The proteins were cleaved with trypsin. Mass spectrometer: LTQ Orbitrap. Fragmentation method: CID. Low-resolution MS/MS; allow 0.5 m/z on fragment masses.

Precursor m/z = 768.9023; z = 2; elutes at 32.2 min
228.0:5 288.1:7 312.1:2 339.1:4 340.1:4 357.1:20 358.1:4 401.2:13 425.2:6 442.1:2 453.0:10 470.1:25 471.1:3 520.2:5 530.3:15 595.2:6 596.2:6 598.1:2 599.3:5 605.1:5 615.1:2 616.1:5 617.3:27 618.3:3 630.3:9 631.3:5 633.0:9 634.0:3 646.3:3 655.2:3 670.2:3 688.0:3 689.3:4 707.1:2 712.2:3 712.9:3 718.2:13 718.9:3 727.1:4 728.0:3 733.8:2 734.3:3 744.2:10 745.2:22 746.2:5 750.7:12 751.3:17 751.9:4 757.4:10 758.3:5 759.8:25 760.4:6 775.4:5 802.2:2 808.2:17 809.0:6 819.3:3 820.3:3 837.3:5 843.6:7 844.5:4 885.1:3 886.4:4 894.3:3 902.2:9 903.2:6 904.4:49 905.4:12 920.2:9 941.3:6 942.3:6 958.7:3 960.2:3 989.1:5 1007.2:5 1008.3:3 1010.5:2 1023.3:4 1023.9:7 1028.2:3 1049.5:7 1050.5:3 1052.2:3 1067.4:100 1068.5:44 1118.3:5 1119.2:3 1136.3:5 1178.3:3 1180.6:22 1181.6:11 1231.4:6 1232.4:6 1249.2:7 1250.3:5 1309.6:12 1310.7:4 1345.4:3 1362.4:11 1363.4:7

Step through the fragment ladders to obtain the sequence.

Precursor m/z 768.9023, charge 2+, neutral mass 1535.790 Da.

y-ion series, C-terminus onward, starting at 19.018 (water plus a proton):
y2 288.1: +269.1 = a gap consistent with L/I + R
y3 401.2: +113.1 = L/I
y4 530.3: +129.1 = E
y5 617.3: +87.0 = S
y6 718.2: +100.9 = T
y7 775.4: +57.2 = G
y8 904.4: +129.0 = E
y9 1067.4: +163.0 = Y
y10 1180.6: +113.2 = L/I
y11 1309.6: +129.0 = E
From the final y ion to the full peptide (MH+): 227.2 = a gap consistent with A + R, or K/Q + V, or L/I + N

b series, read from the N-terminus, starting from a proton (1.007):
b2 228.0: +227.0 = a gap consistent with A + R, or K/Q + V, or L/I + N
b3 357.1: +129.1 = E
b4 470.1: +113.0 = L/I
b 819.3: +349.2 = a gap consistent with W + Y
b 920.2: +100.9 = T

Reading, N- to C-terminus: <gap 227.0>ELYEGTSEL<gap 269.1> (unresolved stretches are given as masses). Each L may be isoleucine.

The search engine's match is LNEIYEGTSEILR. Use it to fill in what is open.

227.0: LN, 227.127 by calculation
269.1: LR, 269.185 by calculation
Calculated mass 1535.783 Da; observed 1535.790 Da.

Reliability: very high, 99%
What each peak is: 228.0 = b2 | 288.1 = y2 | 339.1 = b3-H2O | 340.1 = b3-NH3 | 357.1 = b3 | 358.1 = b3 iso1 | 401.2 = y3 | 442.1 = a4 | 453.0 = y8^2 or b4-NH3 | 470.1 = b4 | 471.1 = b4 iso1 | 530.3 = y4 | 599.3 = y5-H2O | 615.1 = b5-H2O | 617.3 = y5 | 618.3 = y5 iso1 | 718.2 = y6 | 734.3 = a6 | 744.2 = b6-H2O | 745.2 = b6-NH3 | 746.2 = b6-NH3 iso1 | 757.4 = y7-H2O | 759.8 = p-H2O^2 | 775.4 = y7 | 802.2 = b7-NH3 | 819.3 = b7 | 886.4 = y8-H2O | 904.4 = y8 | 905.4 = y8 iso1 | 920.2 = b8 | 1049.5 = y9-H2O | 1067.4 = y9 | 1068.5 = y9 iso1 | 1180.6 = y10 | 1181.6 = y10 iso1 | 1231.4 = b11-H2O | 1309.6 = y11 | 1310.7 = y11 iso1